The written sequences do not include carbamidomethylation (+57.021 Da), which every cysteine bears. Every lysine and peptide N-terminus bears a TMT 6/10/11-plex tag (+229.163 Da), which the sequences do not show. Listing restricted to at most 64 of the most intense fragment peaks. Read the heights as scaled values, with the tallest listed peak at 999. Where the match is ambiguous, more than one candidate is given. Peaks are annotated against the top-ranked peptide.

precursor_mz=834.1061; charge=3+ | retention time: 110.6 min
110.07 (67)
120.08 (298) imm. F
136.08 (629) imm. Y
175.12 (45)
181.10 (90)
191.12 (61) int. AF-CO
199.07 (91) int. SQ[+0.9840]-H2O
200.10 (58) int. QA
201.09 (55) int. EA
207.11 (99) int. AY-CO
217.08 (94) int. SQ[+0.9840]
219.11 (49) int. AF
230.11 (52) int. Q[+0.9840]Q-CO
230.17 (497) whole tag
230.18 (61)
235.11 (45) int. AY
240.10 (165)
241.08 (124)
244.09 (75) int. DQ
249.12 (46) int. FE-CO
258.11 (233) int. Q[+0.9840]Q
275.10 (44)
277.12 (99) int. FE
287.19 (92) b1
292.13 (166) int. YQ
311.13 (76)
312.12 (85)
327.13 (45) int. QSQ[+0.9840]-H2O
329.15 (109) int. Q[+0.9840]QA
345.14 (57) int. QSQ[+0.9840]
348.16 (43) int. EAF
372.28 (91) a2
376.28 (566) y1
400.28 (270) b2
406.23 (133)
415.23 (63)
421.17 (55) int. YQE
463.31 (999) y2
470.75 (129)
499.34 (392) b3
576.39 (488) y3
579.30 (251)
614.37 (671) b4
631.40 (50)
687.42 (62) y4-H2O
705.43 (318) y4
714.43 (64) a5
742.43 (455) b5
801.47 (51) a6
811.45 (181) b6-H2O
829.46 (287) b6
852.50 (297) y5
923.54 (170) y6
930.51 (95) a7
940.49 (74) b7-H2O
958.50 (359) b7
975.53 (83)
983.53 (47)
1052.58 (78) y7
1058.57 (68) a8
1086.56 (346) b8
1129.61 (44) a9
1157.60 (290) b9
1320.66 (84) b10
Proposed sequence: GIVDQSQ[+0.9840]QAYQEAFEISK
Est. probability: 98%
Not ruled out: none in contention
Modifications: deamidation on Q7
Theoretical neutral mass: 2499.2899 Da
Backbone bonds with an ion: 17 of 17
From protein: 14-3-3 protein zeta/delta (YWHAZ, P63104)
Species: Homo sapiens
Measured neutral mass: 2499.296 Da

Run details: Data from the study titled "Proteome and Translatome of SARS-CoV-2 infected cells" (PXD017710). Sample source (organism): Homo sapiens. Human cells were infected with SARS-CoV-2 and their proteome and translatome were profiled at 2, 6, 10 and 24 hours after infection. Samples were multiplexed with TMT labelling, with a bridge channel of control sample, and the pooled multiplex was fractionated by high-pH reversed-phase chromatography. Sample details: run type: fraction series; material: cells; fraction: 3. The protease used was trypsin. Acquisition details: instrument Q Exactive HF, fragmentation HCD.